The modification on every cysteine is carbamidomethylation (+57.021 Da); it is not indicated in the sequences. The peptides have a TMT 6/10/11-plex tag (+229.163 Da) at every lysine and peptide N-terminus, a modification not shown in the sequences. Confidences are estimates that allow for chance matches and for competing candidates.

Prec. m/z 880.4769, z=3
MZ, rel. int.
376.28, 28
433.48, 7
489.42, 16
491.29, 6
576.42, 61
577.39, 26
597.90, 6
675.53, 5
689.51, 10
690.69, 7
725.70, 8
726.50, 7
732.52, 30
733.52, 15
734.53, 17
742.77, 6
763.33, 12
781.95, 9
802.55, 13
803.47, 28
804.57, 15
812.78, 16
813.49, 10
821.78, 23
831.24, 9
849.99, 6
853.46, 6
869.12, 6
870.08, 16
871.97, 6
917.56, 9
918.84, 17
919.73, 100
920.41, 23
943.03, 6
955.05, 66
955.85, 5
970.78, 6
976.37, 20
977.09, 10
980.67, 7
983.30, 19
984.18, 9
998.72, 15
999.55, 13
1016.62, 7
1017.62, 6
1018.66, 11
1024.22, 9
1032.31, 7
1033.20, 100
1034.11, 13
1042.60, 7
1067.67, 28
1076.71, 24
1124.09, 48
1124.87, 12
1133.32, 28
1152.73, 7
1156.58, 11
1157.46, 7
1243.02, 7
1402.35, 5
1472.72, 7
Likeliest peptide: GEHGDSSVPVWSGVNVAGVSLK (99%)
Modifications: only the fixed ones
Monoisotopic mass: 2638.4121 Da
Mass error: -1.2 ppm
Explained intensity: 30%
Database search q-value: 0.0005
Measured neutral mass: 2638.409 Da
Termini: one end was not made by the enzyme
Order taken from the database: G1-V8, P9-V10, W11-S12, N15-V16
Ions assigned:
* 376.28 = y1
* 489.42 = y2
* 576.42 = y3
* 577.39 = y3 13C
* 597.90 = b10^2
* 675.53 = y4
* 732.52 = y5
* 733.52 = y5 13C
* 734.53 = b12^2
* 763.33 = b13^2
* 803.47 = y6 or b14-H2O^2
* 812.78 = b14^2 or y14-H2O^2
* 821.78 = y14^2
* 918.84 = b16^2
* 983.30 = b18^2
* 1016.62 = y8

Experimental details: Sample from Rattus norvegicus. Conditions of this sample: strain: Han Wistar (RjHan:WI); time: 12 weeks on diet; diet: CDAA and CSAA animals mixed in one TMT plex. The proteins had been digested by trypsin. Spectra from Orbitrap Fusion Lumos, fragmentation method CID. Fragment m/z values are accurate only to about 0.5.